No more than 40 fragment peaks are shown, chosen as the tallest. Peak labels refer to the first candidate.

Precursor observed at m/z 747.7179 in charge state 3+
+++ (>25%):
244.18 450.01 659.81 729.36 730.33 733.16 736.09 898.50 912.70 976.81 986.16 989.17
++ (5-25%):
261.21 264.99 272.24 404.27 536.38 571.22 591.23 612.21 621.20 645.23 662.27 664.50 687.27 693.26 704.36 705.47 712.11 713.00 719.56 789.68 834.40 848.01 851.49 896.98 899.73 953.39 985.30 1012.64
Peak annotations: 244.18 = a2, 261.21 = y2, 272.24 = b2, 450.01 = y7²⁺, 536.38 = y4, 571.22 = y9²⁺, 645.23 = b5-NH3, 662.27 = b5, 664.50 = y5, 789.68 = b12²⁺, 848.01 = y13²⁺, 898.50 = y7
Rank 1: (cam)-TIFKDFYELEPHKFQNK - favoured
Precursor neutral mass: 2240.132 Da

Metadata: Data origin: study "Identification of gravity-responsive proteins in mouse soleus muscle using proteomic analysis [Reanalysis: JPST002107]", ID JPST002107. Organism: Mus musculus. The sample: strain: C57BL/6J; material: soleus muscle; treatment: spaceflight. Protein digestion was performed with trypsin. Run on LTQ Orbitrap Elite. Expect fragment mass errors of up to 0.5 m/z.